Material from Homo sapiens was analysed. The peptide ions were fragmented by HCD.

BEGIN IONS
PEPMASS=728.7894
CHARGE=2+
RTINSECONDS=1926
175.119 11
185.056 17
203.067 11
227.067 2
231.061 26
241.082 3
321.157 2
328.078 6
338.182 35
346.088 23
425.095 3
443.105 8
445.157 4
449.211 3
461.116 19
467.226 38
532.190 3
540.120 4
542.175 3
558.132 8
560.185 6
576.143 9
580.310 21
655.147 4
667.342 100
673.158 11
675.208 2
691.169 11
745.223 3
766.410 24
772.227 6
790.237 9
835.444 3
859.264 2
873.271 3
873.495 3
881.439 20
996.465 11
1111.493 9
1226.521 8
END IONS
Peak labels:
175.119	y1+
338.182	y2+
467.226	y3+
580.310	y4+
667.342	y5+
766.410	y6+
881.439	y7+
996.465	y8+
1111.493	y9+
1226.521	y10+
231.061	b2+
346.088	b3+
461.116	b4+
576.143	b5+
691.169	b6+
790.237	b7+
321.157	y2-NH3+
449.211	y3-H2O+
328.078	b3-H2O+
443.105	b4-H2O+
558.132	b5-H2O+
673.158	b6-H2O+
772.227	b7-H2O+
859.264	b8-H2O+
203.067	a2+
445.157	internal DDDV
Match: DDDDDDVSIEYR
Estimated probability: 0.99
Not ruled out: none found
Modified residues: none
Elemental formula: C58H85N15O29
Monoisotopic mass: 1455.5638 Da
Backbone bonds with an ion: 10 of 11
Protein's organism: Homo sapiens
Order taken from the database: none